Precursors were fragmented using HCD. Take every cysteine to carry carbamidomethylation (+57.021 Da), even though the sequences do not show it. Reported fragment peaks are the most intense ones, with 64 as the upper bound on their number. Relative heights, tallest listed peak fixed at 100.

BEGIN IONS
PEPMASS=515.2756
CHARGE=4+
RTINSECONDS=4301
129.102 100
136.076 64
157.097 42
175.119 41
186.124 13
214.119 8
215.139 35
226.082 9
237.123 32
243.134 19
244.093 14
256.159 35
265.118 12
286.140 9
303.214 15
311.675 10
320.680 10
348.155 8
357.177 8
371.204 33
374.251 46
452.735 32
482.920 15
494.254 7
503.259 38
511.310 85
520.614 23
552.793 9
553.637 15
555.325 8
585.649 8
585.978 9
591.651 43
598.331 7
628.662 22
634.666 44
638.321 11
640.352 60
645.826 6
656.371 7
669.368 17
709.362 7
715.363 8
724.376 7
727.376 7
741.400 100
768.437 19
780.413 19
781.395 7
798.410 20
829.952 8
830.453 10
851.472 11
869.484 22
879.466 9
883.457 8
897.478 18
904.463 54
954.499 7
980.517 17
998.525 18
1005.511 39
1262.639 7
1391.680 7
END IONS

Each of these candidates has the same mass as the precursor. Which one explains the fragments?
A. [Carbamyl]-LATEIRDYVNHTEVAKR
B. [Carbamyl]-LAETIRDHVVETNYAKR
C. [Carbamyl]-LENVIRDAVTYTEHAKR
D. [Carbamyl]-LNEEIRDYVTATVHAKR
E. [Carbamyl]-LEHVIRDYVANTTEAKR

C ([Carbamyl]-LENVIRDAVTYTEHAKR).

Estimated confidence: secure
Marked peaks: 129.102 -> a1, 136.076 -> imm Y, 157.097 -> b1, 175.119 -> y1, 186.124 -> int NV-CO, 214.119 -> int NV, 226.082 -> int EN-H2O, 237.123 -> int TY-CO, 244.093 -> int EN, 256.159 -> y4++, 265.118 -> int TY, 286.140 -> b2, 303.214 -> y2, 311.675 -> y5-H2O++, 320.680 -> y5++, 371.204 -> y6++, 374.251 -> y3, 452.735 -> y7++, 482.920 -> y12+++, 494.254 -> y8-H2O++, 503.259 -> y8++, 511.310 -> y4, 520.614 -> y13+++, 552.793 -> y9++, 553.637 -> y14+++, 591.651 -> y15+++, 628.662 -> b16+++, 634.666 -> y16+++, 640.352 -> y5, 645.826 -> y11++, 715.363 -> y12-NH3++, 724.376 -> y6-NH3, 741.400 -> y6, 768.437 -> b6, 780.413 -> y13++, 829.952 -> y14++, 830.453 -> y14++ isotope, 883.457 -> b7, 904.463 -> y7, 954.499 -> b8, 1005.511 -> y8